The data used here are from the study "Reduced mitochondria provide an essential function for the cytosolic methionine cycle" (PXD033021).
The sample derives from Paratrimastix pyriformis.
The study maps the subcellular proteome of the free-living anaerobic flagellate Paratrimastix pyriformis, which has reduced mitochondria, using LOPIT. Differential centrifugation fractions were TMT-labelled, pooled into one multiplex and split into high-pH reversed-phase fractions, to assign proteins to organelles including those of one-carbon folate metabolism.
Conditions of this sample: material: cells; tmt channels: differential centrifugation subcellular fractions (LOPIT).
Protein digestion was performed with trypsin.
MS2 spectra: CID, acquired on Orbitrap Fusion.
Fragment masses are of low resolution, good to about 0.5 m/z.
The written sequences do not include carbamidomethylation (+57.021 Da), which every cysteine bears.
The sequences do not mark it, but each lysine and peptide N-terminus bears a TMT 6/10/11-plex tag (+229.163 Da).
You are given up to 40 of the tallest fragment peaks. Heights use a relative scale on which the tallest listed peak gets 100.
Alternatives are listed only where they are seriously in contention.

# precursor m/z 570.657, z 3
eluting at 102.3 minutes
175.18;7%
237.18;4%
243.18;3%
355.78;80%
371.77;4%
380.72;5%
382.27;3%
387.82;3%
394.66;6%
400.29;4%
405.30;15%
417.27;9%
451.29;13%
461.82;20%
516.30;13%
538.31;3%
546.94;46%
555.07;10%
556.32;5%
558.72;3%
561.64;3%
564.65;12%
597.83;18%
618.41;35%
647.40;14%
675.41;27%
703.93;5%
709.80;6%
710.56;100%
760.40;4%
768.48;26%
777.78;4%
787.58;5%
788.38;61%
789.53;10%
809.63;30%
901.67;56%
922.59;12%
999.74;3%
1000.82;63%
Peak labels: 175.18 [y1], 355.78 [y6++], 400.29 [y3-NH3], 405.30 [y7++], 417.27 [y3], 451.29 [b6++], 461.82 [y8++], 516.30 [y4], 546.94 [y10++], 556.32 [y5-NH3], 564.65 [precursor-H2O+++], 597.83 [b9++], 618.41 [b3], 647.40 [b10++ or a4], 675.41 [b4], 703.93 [b11++], 710.56 [y6], 768.48 [b12++], 788.38 [b5], 789.53 [b5 iso1], 809.63 [y7], 901.67 [b6], 922.59 [y8], 1000.82 [b7]
Peptide call: ICDGILVHGVLER, probability 0.99
Mods: only the fixed ones
Calculated monoisotopic mass: 1708.9497 Da
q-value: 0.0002
Protein match: DNA-directed RNA polymerase subunit (PAPYR_4329, A0ABQ8UK52)
Species: Paratrimastix pyriformis